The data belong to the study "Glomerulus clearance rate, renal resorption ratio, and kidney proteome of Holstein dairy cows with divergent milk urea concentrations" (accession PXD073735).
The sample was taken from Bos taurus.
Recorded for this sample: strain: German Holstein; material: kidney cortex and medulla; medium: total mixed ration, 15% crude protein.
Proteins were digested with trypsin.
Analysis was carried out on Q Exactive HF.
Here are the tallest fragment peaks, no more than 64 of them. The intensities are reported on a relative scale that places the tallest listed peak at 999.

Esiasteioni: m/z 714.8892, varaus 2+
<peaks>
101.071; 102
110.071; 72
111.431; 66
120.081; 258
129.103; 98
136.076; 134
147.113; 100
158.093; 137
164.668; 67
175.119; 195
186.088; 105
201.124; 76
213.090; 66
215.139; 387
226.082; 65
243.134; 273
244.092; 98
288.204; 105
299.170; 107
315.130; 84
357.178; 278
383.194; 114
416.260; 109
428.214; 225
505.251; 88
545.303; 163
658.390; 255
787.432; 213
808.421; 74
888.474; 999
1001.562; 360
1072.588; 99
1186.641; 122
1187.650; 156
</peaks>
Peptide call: LENALTELEQLR (0.99)
Precursor mass error: +1.3 ppm; Cleavages seen: 10 of 11; From protein: Nucleoprotein TPR (TPR, A0AAA9T4R9); Precursor neutral mass: 1427.764 Da
Labelled peaks: 101.071 (immonium Q) | 158.093 (y1-NH3) | 175.119 (y1) | 186.088 (internal-NA) | 215.139 (a2) | 226.082 (internal-EN-H2O) | 243.134 (b2) | 244.092 (internal-EN) | 288.204 (y2) | 299.170 (internal-NAL) | 315.130 (internal-ENA) | 357.178 (b3) | 416.260 (y3) | 428.214 (b4) | 545.303 (y4) | 658.390 (y5) | 787.432 (y6) | 888.474 (y7) | 1001.562 (y8) | 1072.588 (y9) | 1186.641 (y10) | 1187.650 (y10 13C)